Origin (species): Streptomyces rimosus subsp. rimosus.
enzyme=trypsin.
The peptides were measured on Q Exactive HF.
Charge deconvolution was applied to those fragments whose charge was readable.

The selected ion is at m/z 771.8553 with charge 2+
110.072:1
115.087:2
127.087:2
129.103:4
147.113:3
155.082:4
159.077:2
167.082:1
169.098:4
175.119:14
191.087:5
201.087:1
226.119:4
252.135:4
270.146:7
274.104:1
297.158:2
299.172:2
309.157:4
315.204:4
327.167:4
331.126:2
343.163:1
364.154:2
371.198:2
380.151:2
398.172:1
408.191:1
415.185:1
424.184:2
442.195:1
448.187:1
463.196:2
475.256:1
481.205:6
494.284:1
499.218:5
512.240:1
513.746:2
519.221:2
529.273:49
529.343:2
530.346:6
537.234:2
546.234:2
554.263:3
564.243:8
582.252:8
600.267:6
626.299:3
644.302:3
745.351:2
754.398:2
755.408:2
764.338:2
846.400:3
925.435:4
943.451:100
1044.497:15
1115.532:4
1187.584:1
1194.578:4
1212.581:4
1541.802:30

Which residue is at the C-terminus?
R, arginine.

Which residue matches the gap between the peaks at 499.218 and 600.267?
The peaks are 101.049 apart, matching threonine (T) with residue mass 101.048.

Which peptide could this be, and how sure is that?
1. TGDGPATPTTDPAADR [99%]

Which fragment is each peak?
y9+ (943.451), y5+ (529.273), y10+ (1044.497), y1+ (175.119), b7-H2O+ (582.252), int. PAT (270.146), b6-H2O+ (481.205), b7+ (600.267), b6+ (499.218), y11+ (1115.532), int. PA (169.098), int. GPAT (327.167), int. PAT-H2O (252.135), y12+ (1212.581), int. GPA (226.119), y9-H2O+ (925.435), y12-H2O+ (1194.578), int. GP (155.082), y6+ (644.302), y8+ (846.400), y10-H2O++ (513.746), y7+ (745.351), int. GP-CO (127.087), b4+ (331.126), b2+ (159.077), int. PTTDP (512.240), y8-NH3++ (415.185), b3+ (274.104)

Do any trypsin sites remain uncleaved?
Zero.

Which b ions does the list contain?
b2, b3, b4, b6 and b7.

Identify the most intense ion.
The signal at m/z 943.451 is annotated y9+: the last 9 residues (PTTDPAADR), charge 1+.

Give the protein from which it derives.
Hemerythrin HHE cation binding domain protein (SRIMR7_27820, A0ABY3ZBY9), residues 7 to 22.